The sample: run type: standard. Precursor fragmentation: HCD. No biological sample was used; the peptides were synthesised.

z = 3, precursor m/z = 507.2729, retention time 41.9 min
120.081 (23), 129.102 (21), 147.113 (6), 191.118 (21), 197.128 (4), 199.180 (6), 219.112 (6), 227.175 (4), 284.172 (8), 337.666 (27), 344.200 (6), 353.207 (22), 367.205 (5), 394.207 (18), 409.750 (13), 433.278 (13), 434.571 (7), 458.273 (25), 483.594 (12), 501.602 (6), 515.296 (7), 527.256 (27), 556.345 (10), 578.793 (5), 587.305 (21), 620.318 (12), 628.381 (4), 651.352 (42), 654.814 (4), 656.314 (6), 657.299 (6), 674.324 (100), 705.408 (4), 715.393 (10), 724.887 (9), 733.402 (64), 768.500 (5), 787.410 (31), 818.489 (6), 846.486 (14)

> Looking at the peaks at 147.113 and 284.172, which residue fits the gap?
The gap equals 137.059 and corresponds to histidine (H), which has a residue mass of 137.059.

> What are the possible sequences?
{"AFKWSLIFNEHK": 0.99}

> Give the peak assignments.
y5 674.32 | b6 733.40 | y10++ 651.35 | y6 787.41 | y5++ 337.67 | y4 527.26 | immonium F 120.08 | a2 191.12 | y1-H2O 129.10 | y9++ 587.31 | y6++ 394.21 | b7 846.49 | b5 620.32 | y11+++ 483.59 | b6-H2O 715.39 | y11++ 724.89 | y2 284.17 | y10+++ 434.57 | int(KWSL) 515.30 | b2 219.11 | a7 818.49 | y1 147.11 | y5-H2O 656.31 | y5-NH3 657.30 | int(LI-CO) 199.18 | p-NH3+++ 501.60 | b6++ 367.21 | y9-NH3++ 578.79 | a6 705.41 | int(LI) 227.18